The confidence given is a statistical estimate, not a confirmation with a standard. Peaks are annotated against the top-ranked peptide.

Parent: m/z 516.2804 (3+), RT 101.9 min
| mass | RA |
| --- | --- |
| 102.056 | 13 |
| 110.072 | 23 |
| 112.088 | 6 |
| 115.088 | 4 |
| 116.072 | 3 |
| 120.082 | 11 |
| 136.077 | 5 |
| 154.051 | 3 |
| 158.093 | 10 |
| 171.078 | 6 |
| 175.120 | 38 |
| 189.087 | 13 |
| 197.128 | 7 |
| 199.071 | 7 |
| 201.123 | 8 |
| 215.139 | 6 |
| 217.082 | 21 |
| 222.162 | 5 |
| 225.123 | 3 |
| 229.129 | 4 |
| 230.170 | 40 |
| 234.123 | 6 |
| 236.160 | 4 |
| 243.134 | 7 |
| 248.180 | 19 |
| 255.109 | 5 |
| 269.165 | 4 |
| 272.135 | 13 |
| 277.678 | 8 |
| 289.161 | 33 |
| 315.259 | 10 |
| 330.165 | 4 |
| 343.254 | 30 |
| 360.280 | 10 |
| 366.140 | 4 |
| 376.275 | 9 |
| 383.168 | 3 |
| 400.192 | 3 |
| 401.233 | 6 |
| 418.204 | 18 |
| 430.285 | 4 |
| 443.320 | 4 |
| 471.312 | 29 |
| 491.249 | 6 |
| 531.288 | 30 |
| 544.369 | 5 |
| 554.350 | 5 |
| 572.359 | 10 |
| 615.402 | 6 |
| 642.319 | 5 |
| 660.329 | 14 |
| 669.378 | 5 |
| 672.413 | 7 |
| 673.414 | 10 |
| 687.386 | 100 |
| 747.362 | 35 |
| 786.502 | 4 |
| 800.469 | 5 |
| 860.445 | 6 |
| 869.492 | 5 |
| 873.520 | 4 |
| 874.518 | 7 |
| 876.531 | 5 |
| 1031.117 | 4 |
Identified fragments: 102.056 = immonium E | 112.088 = immonium R-NH3 | 158.093 = y1-NH3 | 175.120 = y1 | 189.087 = TD-CO internal | 199.071 = TD-H2O internal | 201.123 = IS internal | 215.139 = EL-CO internal | 217.082 = TD internal | 225.123 = EL-H2O internal | 230.170 = intact tag | 243.134 = EL internal | 272.135 = y2-NH3 | 289.161 = y2 | 315.259 = a1 | 330.165 = TDI internal | 343.254 = b1 | 400.192 = y3-H2O | 418.204 = y3 | 443.320 = a2 | 471.312 = b2 | 531.288 = y4 | 544.369 = a3 | 554.350 = b3-H2O | 572.359 = b3 | 642.319 = y5-H2O | 660.329 = y5 | 669.378 = b4-H2O | 687.386 = b4 | 747.362 = y6 | 800.469 = b5 | 860.445 = y7 | 869.492 = b6-H2O
Candidates:
#1 (tmt)-LQTDISELENR - near certain, 99%
Mods: a TMT 6/10/11-plex tag on the N-terminus | Bond coverage: 10 of 10 | Protein: Leucine zipper transcription factor-like protein 1 (Lztfl1, Q9JHQ5) | Location: 98-108 | Protein's organism: Mus musculus | Measured neutral mass: 1545.819 Da | Residues whose order the peaks leave open: none

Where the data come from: The sample is from Mus musculus. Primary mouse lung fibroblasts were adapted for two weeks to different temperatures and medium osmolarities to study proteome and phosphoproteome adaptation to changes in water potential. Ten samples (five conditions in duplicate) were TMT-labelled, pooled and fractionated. Recorded for this sample: material: primary lung fibroblasts; tmt channels: control, hypoosmotic, hyperosmotic, low temperature, high temperature (duplicates) mixed in one run. Digestion protease: trypsin. These are HCD spectra acquired on Q Exactive.